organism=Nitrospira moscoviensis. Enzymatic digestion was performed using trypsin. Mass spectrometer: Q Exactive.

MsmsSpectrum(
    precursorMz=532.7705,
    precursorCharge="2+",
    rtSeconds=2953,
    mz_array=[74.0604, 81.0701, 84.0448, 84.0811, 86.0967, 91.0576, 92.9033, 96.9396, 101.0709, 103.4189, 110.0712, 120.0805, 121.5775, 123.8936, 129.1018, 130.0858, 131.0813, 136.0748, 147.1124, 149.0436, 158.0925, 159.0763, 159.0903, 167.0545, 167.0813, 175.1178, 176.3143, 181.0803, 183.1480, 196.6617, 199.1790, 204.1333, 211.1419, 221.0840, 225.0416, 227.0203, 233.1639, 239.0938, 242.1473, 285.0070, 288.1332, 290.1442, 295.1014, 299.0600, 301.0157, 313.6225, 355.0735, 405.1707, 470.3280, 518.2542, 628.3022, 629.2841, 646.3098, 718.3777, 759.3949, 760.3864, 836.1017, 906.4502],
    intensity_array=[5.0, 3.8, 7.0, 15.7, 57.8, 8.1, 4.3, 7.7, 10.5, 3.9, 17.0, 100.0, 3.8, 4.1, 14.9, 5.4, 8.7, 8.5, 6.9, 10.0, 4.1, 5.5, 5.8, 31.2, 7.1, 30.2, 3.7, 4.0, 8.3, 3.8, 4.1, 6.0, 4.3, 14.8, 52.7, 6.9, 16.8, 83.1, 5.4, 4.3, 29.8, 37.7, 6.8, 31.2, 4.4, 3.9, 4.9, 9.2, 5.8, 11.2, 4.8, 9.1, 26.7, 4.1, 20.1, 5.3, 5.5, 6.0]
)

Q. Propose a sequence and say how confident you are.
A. GTFLQIDDR
Assignment confidence: 99%

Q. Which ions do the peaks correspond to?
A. 74.06: T immonium, 84.04: Q-NH3 immonium, 86.10: L/I immonium, 101.07: Q immonium, 120.08: F immonium, 131.08: a(2), 158.09: y(1)-NH3, 159.08: b(2), 175.12: y(1), 242.15: int(LQ), 288.13: b(3)-H2O, 290.14: y(2), 405.17: y(3), 518.25: y(4), 628.30: y(5)-H2O, 629.28: y(5)-NH3, 646.31: y(5), 759.39: y(6)

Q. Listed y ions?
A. y1, y2, y3, y4, y5 and y6.

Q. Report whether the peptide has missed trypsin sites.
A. No missed cleavages.

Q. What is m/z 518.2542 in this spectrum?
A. The ion y(4) gives the peak at m/z 518.2542; it corresponds to the last 4 residues (IDDR), charge 1+.